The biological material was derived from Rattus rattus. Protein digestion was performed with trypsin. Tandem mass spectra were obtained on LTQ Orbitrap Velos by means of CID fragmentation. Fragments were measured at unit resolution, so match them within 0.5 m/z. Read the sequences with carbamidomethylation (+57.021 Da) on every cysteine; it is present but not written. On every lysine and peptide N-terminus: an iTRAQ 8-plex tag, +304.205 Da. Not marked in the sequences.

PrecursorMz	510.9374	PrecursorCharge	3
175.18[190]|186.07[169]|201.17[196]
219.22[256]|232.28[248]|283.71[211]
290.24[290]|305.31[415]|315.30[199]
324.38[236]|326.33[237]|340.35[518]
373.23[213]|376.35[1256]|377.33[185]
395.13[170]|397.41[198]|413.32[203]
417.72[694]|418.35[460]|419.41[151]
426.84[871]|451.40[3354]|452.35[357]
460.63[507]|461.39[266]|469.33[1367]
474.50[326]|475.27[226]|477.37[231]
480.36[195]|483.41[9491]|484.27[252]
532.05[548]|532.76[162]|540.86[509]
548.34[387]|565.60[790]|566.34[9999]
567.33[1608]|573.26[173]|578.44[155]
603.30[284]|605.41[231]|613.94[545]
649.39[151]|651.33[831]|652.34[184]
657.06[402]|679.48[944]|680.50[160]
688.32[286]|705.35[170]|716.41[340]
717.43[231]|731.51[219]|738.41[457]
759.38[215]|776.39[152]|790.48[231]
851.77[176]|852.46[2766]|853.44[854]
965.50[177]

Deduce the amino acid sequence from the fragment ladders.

For the precursor at m/z 510.9374 in charge state 3+, the neutral mass is 1529.790 Da.

We read the y series from the C-terminus, starting from water plus a proton (19.018):
y1 451.40: +432.38 = K(+304.21)
y2 566.34: +114.94 = D
y3 679.48: +113.14 = L/I
Mass difference, last y ion to MH+: 851.32 = a gap that could be D + K(+304.21), after taking off the terminal +304.21

The b ladder begins at 1.007 (a proton) and is read from the N-terminus:
b1 376.35: +375.34 = A with the terminal +304.21
b3 651.33: +274.98 = a gap that could be C(+57.02) + D, or F + Q, or M(+15.99) + Q
b4 738.41: +87.08 = S
b5 852.46: +114.05 = N
b6 965.50: +113.04 = L/I
Final b -> MH+ less water: 547.29 = a gap that could be D + K(+304.21)

That gives A<274.98>SNLDK; these steps do not settle the rest. L = Leu or Ile.

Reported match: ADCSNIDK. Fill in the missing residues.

274.98: DC[Carbamidomethyl], 275.058 by calculation
Its calculated mass is 1529.797 Da, and the precursor gives 1529.790.

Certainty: 99%
Fragment assignments: y2++ = 283.71 | y3++ = 340.35 | b1 = 376.35 | b1 13C = 377.33 | b5-H2O++ = 417.72 | b5++ = 426.84 | y1 = 451.40 | y1 13C = 452.35 | b6++ = 483.41 | b7++ = 540.86 | y2-H2O = 548.34 | y2 = 566.34 | y2 13C = 567.33 | b3 = 651.33 | b3 13C = 652.34 | y3 = 679.48 | y3 13C = 680.50 | b4 = 738.41 | b5 = 852.46 | b5 13C = 853.44 | b6 = 965.50